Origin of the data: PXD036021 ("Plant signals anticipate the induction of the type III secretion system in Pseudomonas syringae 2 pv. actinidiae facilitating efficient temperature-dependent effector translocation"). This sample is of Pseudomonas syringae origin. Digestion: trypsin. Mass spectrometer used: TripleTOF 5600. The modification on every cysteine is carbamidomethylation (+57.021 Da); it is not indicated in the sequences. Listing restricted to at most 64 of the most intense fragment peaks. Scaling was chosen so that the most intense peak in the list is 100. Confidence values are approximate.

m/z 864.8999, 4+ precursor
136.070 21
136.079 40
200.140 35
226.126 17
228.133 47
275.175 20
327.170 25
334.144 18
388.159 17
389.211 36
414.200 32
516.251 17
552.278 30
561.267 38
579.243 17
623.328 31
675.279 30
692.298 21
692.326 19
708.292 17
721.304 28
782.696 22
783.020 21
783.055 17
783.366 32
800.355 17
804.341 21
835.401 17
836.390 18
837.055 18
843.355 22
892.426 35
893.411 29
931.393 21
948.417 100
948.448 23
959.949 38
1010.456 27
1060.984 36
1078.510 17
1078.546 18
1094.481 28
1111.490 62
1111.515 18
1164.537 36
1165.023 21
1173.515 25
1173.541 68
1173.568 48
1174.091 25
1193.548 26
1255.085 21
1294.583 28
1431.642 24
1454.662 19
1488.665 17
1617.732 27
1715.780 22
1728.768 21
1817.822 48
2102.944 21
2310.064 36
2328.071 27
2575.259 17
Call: NLADFMQQYPQTTTTVEGHTDSVGPDAYNQK, 0.99
Calculated mass: 3455.5576 Da
Share of listed intensity explained: 64%
Bond coverage: 21 of 30
Fragment annotation:
y2	275.175
y3	389.211
y4	552.278
y7	835.401
y8	892.426
y10	1078.510
y11	1193.548
y12	1294.583
y13	1431.642
y14	1488.665
y15	1617.732
y17	1817.822
y18 2+	959.949
y19 2+	1010.456
y20 2+	1060.984
y22 2+	1173.541
y22 3+	782.696
y23 2+	1255.085
y23 3+	837.055
b2	228.133
b4	414.200
b5	561.267
b6	692.298
b8	948.417
b9	1111.490
y6-NH3	721.304
y15-H2O 2+	800.355
y20-H2O	2102.944
y22-H2O	2328.071
y22-H2O 2+	1164.537
y22-NH3 2+	1165.023
b6-NH3	675.279
b8-NH3	931.393
b9-NH3	1094.481
a2	200.140
precursor 2+	1728.768